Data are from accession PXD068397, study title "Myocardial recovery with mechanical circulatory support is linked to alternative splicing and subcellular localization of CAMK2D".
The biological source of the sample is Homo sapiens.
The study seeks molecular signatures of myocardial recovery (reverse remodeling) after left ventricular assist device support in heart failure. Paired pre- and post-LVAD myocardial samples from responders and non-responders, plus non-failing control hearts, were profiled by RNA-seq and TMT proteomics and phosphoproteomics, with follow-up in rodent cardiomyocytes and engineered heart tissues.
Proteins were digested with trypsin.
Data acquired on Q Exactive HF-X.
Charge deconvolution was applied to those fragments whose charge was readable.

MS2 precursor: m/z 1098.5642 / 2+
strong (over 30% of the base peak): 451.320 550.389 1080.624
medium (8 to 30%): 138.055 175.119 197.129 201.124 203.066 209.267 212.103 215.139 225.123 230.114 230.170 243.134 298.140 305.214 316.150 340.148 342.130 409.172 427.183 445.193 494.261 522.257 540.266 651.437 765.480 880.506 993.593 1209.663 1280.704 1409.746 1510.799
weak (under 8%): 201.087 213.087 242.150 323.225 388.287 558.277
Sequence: ELDSLQTEAESLDNTVK(+304.21) - very strong
PTMs: a TMTpro tag on K17
Elemental formula: C86[13C]7H155N21[15N]2O37
Calculated mass: 2195.1130 Da
Precursor error: +0.4 ppm
Bond coverage: 14 of 16
Organism: Homo sapiens
Order taken from the database: E1-L2, D3-S4
Annotation:
y(1): 451.320
y(2): 550.389
y(3): 651.437
y(4): 765.480
y(5): 880.506
y(6): 993.593
y(7): 1080.624
y(8): 1209.663
y(9): 1280.704
y(10): 1409.746
y(11): 1510.799
b(2): 243.134
b(4): 445.193
b(5): 558.277
b(2)-18: 225.123
b(3)-18: 340.148
b(4)-18: 427.183
b(5)-18: 540.266
a(2): 215.139
int(EA): 201.087
int(SL): 201.124
int(DS): 203.066
int(QT-18): 212.103
int(QT): 230.114
int(LQ): 242.150
int(LDS-18): 298.140
int(LDS): 316.150
whole tag: 305.214